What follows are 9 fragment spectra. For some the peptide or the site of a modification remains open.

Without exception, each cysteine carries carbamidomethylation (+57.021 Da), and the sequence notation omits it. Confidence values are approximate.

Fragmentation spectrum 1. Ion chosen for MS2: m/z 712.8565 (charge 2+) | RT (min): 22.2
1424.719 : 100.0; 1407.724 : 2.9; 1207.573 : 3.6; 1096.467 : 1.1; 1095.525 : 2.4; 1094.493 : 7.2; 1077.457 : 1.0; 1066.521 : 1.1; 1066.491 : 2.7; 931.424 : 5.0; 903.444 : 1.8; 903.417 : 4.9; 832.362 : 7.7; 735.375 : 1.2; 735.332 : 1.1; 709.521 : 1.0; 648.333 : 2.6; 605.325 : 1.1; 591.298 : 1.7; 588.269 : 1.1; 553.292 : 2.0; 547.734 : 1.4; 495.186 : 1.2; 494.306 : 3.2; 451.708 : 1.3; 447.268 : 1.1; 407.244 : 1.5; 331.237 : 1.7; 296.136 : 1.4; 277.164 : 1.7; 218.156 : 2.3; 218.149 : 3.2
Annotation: y2 +AK (218.149), y3 +L (331.237), y4 +Y (494.306), y11^2 (648.333), b7 (832.362), b8 +V (931.424), b9 +Y (1094.493), b9^2 (547.734), b10 +L (1207.573), b9-NH3 (1077.457), a9 (1066.491), p (1424.719)
Proposed peptide: [Acetyl]-SSSREENVYLAK (confidence 90%)

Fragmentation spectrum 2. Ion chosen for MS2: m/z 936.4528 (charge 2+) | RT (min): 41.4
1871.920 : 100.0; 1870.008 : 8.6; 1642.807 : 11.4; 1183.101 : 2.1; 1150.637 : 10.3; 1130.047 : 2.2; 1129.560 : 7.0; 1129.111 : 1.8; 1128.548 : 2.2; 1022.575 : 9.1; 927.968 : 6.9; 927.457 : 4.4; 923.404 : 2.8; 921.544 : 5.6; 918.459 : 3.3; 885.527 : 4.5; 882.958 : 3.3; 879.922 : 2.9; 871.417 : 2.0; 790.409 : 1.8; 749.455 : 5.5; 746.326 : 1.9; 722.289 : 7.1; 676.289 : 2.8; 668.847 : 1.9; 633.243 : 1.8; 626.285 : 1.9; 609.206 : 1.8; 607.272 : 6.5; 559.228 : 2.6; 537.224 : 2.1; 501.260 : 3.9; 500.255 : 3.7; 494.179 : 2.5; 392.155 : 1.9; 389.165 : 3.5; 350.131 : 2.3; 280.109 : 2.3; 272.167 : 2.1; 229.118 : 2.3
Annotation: y9 (1022.575), y11 +GA (1150.637), y13^2 +AD (668.847), y16^2 +DCF (879.922), b2 +ID (229.118), b5 +CFA (607.272), b6 +D (722.289), y16-NH3^2 (871.417), p-H2O^2 (927.457), p (1871.920)
Proposed peptide: IDCFADGATTAFGEKLR (confidence 90%)

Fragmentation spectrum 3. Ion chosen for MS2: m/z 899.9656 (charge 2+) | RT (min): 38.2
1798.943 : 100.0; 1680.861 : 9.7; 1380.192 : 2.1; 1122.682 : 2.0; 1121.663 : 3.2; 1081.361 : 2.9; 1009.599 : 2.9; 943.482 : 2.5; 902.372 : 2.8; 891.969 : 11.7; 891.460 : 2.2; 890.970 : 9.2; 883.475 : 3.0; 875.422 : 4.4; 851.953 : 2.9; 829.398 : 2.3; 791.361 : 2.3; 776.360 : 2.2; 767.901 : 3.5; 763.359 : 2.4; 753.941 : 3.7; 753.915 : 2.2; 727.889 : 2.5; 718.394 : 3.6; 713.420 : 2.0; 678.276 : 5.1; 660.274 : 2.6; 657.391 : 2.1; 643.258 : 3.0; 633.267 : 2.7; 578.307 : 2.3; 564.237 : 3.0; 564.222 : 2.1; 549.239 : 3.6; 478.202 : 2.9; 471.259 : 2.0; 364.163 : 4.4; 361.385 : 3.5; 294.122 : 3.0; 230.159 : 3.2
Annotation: y10 (1121.663), y13^2 +NAE (718.394), y14^2 +A (753.915), b5 (549.239), b6 +E (678.276), b7 +I (791.361), p-H2O^2 (890.970), p-NH3^2 (891.460)
Proposed peptide: EYANAEIGLDKYAITK (confidence 90%)

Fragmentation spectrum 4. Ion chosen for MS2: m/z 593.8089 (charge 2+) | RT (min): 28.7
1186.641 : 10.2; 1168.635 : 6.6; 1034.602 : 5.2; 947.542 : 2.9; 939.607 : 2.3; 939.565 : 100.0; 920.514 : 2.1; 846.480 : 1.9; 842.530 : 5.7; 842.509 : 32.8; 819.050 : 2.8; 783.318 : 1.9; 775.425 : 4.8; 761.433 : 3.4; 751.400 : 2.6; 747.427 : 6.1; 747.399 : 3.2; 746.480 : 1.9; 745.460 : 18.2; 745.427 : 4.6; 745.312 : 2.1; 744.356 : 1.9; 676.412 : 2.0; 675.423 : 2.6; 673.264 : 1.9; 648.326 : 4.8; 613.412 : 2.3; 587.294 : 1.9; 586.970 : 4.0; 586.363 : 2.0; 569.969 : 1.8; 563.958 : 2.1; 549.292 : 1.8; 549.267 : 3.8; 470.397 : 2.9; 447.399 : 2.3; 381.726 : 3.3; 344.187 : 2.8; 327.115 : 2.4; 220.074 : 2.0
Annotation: y7 (745.460), y8 +P (842.509), y9 +P (939.565), b3-H2O (327.115), a2 (220.074)
Proposed peptide: CSPPPTLSLSK (confidence 80%)

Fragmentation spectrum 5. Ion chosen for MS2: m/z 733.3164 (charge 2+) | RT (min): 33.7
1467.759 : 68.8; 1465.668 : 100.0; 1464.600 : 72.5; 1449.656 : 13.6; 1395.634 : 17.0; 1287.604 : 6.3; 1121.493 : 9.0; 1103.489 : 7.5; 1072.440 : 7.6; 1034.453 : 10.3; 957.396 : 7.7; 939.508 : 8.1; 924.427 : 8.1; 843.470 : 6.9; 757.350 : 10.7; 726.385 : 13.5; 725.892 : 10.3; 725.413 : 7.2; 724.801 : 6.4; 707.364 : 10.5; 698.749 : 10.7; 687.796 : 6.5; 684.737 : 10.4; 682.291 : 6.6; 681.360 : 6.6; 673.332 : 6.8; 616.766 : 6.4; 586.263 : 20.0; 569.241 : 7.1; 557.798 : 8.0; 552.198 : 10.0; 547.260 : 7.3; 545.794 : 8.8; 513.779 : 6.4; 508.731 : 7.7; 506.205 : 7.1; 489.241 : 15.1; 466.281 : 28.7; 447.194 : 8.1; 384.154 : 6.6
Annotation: b13 (1034.453), b14 +S (1121.493), y7-H2O (682.291), b14-H2O (1103.489), p-NH3^2 (724.801)
Proposed peptide: GLGGSSYSGGGPGSYY (confidence 60%)

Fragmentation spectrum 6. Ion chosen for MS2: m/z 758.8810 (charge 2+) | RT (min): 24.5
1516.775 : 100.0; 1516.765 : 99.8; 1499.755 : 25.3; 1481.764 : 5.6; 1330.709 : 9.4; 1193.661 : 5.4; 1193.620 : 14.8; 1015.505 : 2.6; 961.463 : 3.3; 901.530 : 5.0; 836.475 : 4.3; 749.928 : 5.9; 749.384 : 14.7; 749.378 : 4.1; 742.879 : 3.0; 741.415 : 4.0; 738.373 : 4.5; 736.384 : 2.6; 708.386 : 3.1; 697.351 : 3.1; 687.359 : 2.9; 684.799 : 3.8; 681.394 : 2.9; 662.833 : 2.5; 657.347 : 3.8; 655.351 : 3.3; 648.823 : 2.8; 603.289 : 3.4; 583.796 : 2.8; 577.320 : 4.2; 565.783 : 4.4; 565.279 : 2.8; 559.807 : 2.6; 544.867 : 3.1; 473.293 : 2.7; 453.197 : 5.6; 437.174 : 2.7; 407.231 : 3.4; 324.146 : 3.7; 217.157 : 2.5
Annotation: y6 (836.475), y9 +EEV (1193.620), b2 +WH (324.146), b3 +E (453.197), y4-NH3 (577.320)
Proposed peptide: WHEEVEIYRQK (confidence 90%)

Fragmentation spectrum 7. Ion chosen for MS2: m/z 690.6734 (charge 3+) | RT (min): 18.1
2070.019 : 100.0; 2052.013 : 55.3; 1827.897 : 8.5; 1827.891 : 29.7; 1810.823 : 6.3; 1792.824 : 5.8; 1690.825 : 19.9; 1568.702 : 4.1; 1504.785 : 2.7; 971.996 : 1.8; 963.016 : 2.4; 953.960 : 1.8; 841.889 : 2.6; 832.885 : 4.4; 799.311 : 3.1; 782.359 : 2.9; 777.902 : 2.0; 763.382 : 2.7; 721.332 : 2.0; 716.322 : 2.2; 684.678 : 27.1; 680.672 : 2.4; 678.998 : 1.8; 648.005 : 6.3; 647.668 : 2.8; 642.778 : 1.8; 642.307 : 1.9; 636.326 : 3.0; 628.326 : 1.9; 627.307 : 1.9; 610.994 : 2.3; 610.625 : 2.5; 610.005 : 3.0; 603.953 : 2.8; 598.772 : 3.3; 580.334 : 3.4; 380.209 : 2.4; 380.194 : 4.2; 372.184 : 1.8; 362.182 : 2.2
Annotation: y9^2 (580.334), y12 +SEE (1504.785), y14 +GE (1690.825), y15 +H (1827.891), b3 +ELH (380.194), b10^2 (598.772), b15 (1810.823), y10-NH3^2 (636.326), b3-H2O (362.182), b14-NH3^2 (832.885), b15-H2O (1792.824), b16-NH3^2 (953.960), p-H2O^3 (684.678), p (2070.019)
Proposed peptide: ELHGESEEERVKEEEIK (confidence 90%)

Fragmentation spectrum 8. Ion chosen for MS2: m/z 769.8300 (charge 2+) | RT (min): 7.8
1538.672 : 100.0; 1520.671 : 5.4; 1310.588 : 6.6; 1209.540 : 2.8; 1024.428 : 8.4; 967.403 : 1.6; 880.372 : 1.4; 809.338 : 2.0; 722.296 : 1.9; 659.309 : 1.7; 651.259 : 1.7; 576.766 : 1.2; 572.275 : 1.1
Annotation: y5 (651.259), y6 +A (722.296), y7 +S (809.338), y8 +A (880.372), y9 +S (967.403), y10 +G (1024.428), y11^2 +K (576.766), y12 +G (1209.540), y13 +T (1310.588), b6 (572.275), b7 +S (659.309), p (1538.672)
Proposed peptide: [Acetyl]-ADTGKGSASASCNDR (confidence 99%)

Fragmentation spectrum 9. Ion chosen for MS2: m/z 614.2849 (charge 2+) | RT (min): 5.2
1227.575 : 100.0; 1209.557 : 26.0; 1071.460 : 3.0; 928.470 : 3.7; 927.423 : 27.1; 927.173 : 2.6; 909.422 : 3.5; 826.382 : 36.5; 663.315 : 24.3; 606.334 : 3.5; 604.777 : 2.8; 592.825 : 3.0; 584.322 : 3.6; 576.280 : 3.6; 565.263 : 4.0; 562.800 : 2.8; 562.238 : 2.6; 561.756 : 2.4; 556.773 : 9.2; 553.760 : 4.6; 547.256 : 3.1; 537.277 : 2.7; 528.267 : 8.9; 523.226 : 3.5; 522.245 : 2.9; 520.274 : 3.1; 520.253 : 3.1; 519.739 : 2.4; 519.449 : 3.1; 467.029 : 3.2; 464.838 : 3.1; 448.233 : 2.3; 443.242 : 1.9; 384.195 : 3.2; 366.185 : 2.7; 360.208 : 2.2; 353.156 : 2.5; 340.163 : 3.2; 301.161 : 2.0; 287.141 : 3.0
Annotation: y3 +NAR (360.208), y5 +ES (576.280), y6 +S (663.315), y7 +Y (826.382), y8 +T (927.423), y9^2 +K (528.267), y10^2 +G (556.773), b5 (565.263), y8-H2O (909.422), y9-NH3^2 (519.739), b4-H2O (384.195), b5-H2O (547.256), a5 (537.277), p (1227.575)
Proposed peptide: DGKTYSESNAR (confidence 99%)

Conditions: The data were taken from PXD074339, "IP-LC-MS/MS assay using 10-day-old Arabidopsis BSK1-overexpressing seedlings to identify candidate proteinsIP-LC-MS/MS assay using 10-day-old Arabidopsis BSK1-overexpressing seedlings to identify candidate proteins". The material is from Arabidopsis thaliana. Recorded for this sample: material: seedlings; time: 10 days; extract: anti-GFP immunoprecipitation. Peptides were produced with trypsin as the protease. MS/MS on timsTOF Pro, fragmentation by CID.